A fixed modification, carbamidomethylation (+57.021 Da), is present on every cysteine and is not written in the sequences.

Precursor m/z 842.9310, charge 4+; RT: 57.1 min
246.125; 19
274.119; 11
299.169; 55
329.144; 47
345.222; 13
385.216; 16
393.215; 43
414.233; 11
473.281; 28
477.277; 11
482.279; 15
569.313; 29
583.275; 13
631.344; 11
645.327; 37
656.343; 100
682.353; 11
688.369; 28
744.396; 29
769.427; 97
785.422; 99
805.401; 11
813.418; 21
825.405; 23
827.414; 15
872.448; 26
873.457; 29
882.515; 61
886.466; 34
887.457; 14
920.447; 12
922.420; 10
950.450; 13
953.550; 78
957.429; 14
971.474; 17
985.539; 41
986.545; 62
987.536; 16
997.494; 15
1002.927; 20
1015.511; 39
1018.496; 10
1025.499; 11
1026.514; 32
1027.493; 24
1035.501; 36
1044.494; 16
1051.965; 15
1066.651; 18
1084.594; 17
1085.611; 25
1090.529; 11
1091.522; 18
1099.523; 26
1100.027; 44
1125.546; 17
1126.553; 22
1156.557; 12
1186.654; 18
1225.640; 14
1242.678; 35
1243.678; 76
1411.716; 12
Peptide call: AGLLGEGNK(glut)EPINMGYWTEQIAILSSHGLR
P(correct): 0.30
Not ruled out: another sequence or form - 0.70
Precursor neutral mass: 3367.695 Da
Assigned peaks:
y6 656.343
y7 769.427
y9 953.550
y8 882.515
y5 569.313
y7^2 385.216
y4 482.279
y15^2 887.457
y3 345.222
y9^2 477.277

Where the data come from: The biological material was derived from Phaeodactylum tricornutum. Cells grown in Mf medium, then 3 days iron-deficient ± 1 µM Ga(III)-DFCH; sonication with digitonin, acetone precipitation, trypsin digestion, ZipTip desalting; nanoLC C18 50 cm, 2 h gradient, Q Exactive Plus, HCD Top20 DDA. The sample: material: cells. The protease used was trypsin. Analysis was carried out on Q Exactive Plus.